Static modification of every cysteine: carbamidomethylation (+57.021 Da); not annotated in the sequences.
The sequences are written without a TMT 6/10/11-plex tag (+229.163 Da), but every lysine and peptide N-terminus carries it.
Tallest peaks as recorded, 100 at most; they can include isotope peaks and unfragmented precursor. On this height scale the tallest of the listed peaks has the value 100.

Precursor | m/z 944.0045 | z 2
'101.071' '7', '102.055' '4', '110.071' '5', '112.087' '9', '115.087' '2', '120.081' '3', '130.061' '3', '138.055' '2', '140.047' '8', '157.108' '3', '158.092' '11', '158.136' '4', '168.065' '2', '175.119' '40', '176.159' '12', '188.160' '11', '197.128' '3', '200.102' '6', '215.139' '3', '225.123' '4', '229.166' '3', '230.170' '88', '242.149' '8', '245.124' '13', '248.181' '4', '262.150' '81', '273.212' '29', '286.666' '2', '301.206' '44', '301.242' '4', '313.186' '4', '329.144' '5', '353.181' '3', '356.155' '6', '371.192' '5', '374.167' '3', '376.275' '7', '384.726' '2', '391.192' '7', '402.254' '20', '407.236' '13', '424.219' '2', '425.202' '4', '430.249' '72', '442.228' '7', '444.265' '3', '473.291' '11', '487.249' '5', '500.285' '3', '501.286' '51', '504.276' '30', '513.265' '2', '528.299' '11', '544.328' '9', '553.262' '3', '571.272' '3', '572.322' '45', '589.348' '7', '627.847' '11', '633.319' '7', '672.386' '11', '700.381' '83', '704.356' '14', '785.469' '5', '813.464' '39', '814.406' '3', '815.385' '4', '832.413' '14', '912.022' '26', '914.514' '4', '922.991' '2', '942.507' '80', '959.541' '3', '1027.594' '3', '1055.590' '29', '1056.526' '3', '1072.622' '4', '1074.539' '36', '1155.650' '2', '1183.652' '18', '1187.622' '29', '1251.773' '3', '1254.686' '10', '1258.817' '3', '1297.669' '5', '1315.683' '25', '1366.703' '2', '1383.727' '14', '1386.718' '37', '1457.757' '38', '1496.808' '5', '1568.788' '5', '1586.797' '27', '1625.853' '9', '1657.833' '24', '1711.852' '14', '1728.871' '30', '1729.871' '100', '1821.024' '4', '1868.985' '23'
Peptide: AEAAQIELQAELESR (near certain, 99%)
Modified residues: only the fixed ones
Chemical formula: C77[13C]4H136N21[15N]O29
Calculated mass: 1885.9948 Da
Error: -0.2 ppm
Intensity explained: 70%
Backbone bonds with an ion: 13 of 14
Assigned peaks:
101.071  imm Q
102.055  imm E
112.087  imm R-NH3
157.108  y(1)-H2O
158.092  y(1)-NH3
175.119  y(1)
200.102  int(AQ)
230.170  cleaved tag
242.149  int(QI)
245.124  y(2)-NH3
262.150  y(2)
273.212  a(1)
301.206  b(1)
313.186  int(AQI)
329.144  int(QAE)
353.181  int(QIE-H2O)
371.192  int(QIE)
374.167  y(3)-NH3
391.192  y(3)
402.254  a(2)
430.249  b(2)
442.228  int(AQIE)
473.291  a(3)
487.249  y(4)-NH3
501.286  b(3)
504.276  y(4)
544.328  a(4)
572.322  b(4)
633.319  y(5)
672.386  a(5)
700.381  b(5)
704.356  y(6)
785.469  a(6)
813.464  b(6)
814.406  y(7)-H2O
815.385  y(7)-NH3
832.413  y(7)
1027.594  a(8)
1055.590  b(8)
1056.526  y(9)-H2O
1074.539  y(9)
1155.650  a(9)
1183.652  b(9)
1187.622  y(10)
1254.686  b(10)
1297.669  y(11)-H2O
1315.683  y(11)
1366.703  b(11)-NH3
1383.727  b(11)
1386.718  y(12)
1457.757  y(13)
1496.808  b(12)
1568.788  y(14)-H2O
1586.797  y(14)
1625.853  b(13)

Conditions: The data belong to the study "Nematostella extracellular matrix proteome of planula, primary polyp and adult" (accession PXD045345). This one is from Nematostella vectensis. Experimental condition: material: decellularized mesoglea (extracellular matrix). The proteins had been digested by trypsin. Measured on Q Exactive.